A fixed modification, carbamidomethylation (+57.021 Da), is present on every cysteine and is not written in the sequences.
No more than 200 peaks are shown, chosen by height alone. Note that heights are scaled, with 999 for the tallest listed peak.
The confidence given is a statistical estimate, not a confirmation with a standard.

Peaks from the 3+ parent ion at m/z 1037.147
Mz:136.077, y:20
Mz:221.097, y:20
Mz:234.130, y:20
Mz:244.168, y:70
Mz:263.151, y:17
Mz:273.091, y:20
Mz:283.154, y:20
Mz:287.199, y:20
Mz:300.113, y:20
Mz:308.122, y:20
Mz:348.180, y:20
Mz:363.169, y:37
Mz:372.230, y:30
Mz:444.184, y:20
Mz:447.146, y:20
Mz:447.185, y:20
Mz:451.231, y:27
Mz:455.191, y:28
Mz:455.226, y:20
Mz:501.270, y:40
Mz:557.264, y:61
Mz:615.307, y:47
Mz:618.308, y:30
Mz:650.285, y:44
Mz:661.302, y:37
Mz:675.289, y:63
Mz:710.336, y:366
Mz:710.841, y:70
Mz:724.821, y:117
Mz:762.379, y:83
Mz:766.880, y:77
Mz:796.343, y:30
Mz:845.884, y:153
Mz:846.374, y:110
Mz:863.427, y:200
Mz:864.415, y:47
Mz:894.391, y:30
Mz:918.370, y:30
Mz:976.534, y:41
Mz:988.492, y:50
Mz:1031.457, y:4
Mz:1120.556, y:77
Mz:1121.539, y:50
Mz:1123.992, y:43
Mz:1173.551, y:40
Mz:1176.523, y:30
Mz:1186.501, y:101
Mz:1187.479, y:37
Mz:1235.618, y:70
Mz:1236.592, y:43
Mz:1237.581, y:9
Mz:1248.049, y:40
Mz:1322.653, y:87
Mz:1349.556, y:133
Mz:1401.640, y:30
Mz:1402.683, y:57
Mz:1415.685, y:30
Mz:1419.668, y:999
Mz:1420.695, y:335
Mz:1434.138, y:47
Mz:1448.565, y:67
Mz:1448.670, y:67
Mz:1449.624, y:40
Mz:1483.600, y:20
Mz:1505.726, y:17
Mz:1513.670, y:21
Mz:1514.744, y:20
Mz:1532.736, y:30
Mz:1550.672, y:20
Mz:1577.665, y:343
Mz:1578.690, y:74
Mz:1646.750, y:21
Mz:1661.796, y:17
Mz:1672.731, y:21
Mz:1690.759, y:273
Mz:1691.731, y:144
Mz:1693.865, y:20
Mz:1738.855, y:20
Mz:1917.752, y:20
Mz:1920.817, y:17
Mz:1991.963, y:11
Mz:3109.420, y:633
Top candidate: SGYFDETKEEYVEIPSDSGITFNEQPK - high
Modifications: none
Formula: C138H201N31O51
Calculated monoisotopic mass: 3108.4088 Da
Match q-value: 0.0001
Precursor neutral mass: 3108.419 Da
Matched peaks:
* 1419.668 = y13
* 3109.420 = precursor
* 710.336 = y13^2
* 1577.665 = b13
* 1690.759 = b14
* 863.427 = y7
* 845.884 = b14^2
* 1349.556 = b11
* 724.821 = b12^2
* 1186.501 = b10
* 762.379 = y6
* 766.880 = y14^2
* 1120.556 = y10
* 244.168 = y2
* 710.841 = y13^2 iso1
* 675.289 = b11^2
* 615.307 = y5
* 1123.992 = b20^2
* 501.270 = y4
* 1248.049 = b22^2
* 363.169 = TFN internal
* 1532.736 = y14
* 372.230 = y3
* 618.308 = y11^2
* 894.391 = b15^2
* 1401.640 = y24^2
* 455.191 = b4
* 1672.731 = b14-H2O
* 136.077 = immonium Y
* 308.122 = b3
* 1514.744 = y14-H2O
* 1661.796 = y15
* 1031.457 = precursor-NH3^3

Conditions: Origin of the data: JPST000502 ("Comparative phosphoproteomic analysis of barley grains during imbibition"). The study asks how after-ripening, which reduces grain dormancy, changes phosphosignaling in barley embryos during water imbibition. Freshly harvested and after-ripened half-grains were imbibed for 0, 1, 3 and 10 h, and the phosphoproteomes of the dissected embryos were compared. Conditions of this sample: organism: Hordeum vulgare; strain: Golden Promise; material: embryo; extract: phosphopeptide enrichment (HAMMOC, titania). Proteolysis: trypsin. Acquisition was done on TripleTOF 5600.